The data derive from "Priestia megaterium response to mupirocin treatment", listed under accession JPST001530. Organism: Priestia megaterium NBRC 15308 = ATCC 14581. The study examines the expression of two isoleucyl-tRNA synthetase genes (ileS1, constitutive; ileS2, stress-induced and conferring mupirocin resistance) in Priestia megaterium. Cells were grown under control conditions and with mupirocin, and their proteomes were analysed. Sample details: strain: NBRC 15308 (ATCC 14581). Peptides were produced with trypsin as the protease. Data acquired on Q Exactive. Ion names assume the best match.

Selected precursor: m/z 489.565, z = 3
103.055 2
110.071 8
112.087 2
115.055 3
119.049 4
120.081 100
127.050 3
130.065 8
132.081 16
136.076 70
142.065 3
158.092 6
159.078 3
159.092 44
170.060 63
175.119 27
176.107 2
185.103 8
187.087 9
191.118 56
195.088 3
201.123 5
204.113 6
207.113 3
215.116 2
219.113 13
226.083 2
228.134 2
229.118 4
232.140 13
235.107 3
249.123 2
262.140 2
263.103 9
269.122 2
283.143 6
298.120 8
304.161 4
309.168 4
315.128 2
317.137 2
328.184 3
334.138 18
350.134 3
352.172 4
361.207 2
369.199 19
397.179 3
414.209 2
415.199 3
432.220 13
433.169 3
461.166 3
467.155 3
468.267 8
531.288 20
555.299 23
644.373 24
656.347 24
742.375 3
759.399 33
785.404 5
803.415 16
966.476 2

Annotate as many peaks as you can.
175.119 (y1 +R), 232.140 (y2 +G), 369.199 (y3 +H), 185.103 (y3++), 468.267 (y4 +V), 555.299 (y5 +S), 656.347 (y6 +T), 803.415 (y7 +F), 966.476 (y8 +Y), 158.092 (y1-NH3), 215.116 (y2-NH3), 352.172 (y3-NH3), 785.404 (y7-H2O), 298.120 (b2-NH3), 195.088 (internal HG), 207.113 (internal AY-CO), 235.107 (internal AY), 249.123 (internal FT), 315.128 (internal QDA), 350.134 (internal DAY), 110.071 (immonium H), 112.087 (immonium R-NH3), 120.081 (immonium F), 136.076 (immonium Y), 159.092 (immonium W)

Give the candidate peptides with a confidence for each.
1. WQDAYFTSVHGR (secure)
Apparently also in the isolation window: AFDLVQER, 2+, precursor 489.26. Ions: 219.113 (b2), 304.161 (y2), 334.138 (b3), 432.220 (y3), 531.288 (y4), 644.373 (y5), 759.399 (y6)